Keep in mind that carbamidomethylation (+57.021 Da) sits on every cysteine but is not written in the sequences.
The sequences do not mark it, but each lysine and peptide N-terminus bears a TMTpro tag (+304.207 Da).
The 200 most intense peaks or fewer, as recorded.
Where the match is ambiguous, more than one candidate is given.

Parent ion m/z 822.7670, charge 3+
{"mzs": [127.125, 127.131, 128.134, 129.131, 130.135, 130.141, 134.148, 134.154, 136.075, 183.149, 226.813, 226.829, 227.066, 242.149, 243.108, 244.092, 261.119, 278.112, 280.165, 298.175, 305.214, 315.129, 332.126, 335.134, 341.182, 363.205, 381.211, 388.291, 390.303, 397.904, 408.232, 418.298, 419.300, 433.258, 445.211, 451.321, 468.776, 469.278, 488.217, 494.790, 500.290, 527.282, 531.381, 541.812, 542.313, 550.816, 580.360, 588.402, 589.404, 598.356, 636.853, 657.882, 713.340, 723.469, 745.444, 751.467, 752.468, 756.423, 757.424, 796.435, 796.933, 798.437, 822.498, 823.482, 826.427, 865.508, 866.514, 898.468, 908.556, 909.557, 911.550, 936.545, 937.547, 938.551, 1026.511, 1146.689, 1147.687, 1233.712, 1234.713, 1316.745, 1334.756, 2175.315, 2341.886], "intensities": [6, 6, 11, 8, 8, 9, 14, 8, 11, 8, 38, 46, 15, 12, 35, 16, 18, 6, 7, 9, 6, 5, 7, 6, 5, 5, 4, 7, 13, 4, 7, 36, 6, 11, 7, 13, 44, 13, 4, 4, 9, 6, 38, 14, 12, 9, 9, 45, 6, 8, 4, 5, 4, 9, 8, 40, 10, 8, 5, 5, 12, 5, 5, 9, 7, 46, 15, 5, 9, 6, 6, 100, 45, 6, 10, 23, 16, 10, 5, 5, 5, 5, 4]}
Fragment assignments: 936.545 (b6) | 865.508 (b5) | 588.402 (b3) | 937.547 (b6 13C) | 751.467 (b4) | 531.381 (b2) | 418.298 (b1) | 243.108 (y2-H2O) | 1146.689 (b8) | 261.119 (y2) | 1147.687 (b8 13C) | 244.092 (y2-NH3) | 866.514 (b5 13C) | 134.148 (tag reporter) | 390.303 (a1) | 242.149 (internal IQ) | 128.134 (tag reporter) | 136.075 (Y immonium) | 752.468 (b4 13C) | 1233.712 (b9) | 298.175 (internal PLS) | 130.141 (tag reporter) | 908.556 (a6) | 723.469 (a4) | 130.135 (tag reporter) | 134.154 (tag reporter) | 129.131 (tag reporter) | 332.126 (internal AEM) | 445.211 (internal LAEM) | 280.165 (internal PLS-H2O) | 127.131 (tag reporter) | 335.134 (internal GYN) | 589.404 (b3 13C) | 127.125 (tag reporter) | 909.557 (a6 13C) | 527.282 (internal PLSTQ) | 278.112 (internal YN) | 419.300 (b1 13C) | 938.551 (b6 13C2) | 305.214 (intact tag) | 1316.745 (b10-H2O) | 1234.713 (b9 13C) | 315.129 (internal QEG) | 1334.756 (b10) | 488.217 (y4-NH3)
Sequence: IIGYNAPLSTQEGLAEMIQN
How sure: secure
Close rivals: -
Modified residues: only the fixed ones
Precursor mass error: -0.2 ppm
Cleavages seen: 10 of 19

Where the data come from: Taxonomy: Bdellovibrio bacteriovorus HD100. Conditions of this sample: strain: HD100 and K-12 MG1655; material: cell pellet; genotype: wild type; medium: Ca/HEPES buffer. Cleavage enzyme: trypsin. Instrument | Orbitrap Fusion Lumos.